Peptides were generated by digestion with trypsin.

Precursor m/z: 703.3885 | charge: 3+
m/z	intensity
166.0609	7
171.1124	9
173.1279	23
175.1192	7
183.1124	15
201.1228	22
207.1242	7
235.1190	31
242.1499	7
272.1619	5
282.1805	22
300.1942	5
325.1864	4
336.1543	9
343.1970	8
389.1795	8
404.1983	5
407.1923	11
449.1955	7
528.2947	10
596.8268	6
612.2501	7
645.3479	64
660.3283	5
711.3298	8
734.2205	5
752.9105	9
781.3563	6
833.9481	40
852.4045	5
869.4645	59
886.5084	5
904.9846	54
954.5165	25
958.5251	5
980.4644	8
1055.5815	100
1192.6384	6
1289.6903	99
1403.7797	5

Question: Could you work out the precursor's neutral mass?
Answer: By the relation M = (m/z − 1.00728) × 3, M is 2107.144 Da.

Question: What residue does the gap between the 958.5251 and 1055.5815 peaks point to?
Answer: The residue mass of proline (P) is 97.0528, which matches the gap of 97.0564.

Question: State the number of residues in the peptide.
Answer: A total of 19 residues.

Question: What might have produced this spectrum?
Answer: VTVAAYTIPHPSLEQVNIR - 0.99

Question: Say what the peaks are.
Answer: VA internal at 171.1124; a2+ at 173.1279; y1+ at 175.1192; b2-H2O+ at 183.1124; b2+ at 201.1228; PH-CO internal at 207.1242; PH internal at 235.1190; VAA internal at 242.1499; TVA internal at 272.1619; b3-H2O+ at 282.1805; b3+ at 300.1942; AYT internal at 336.1543; TVAA internal at 343.1970; AAYT internal at 407.1923; y9++ at 528.2947; y10++ at 596.8268; y11++ at 645.3479; y14++ at 833.9481; y15++ at 869.4645; y16++ at 904.9846; y17++ at 954.5165; y8+ at 958.5251; y9+ at 1055.5815; y10+ at 1192.6384; y11+ at 1289.6903

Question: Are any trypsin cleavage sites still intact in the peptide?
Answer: No missed sites.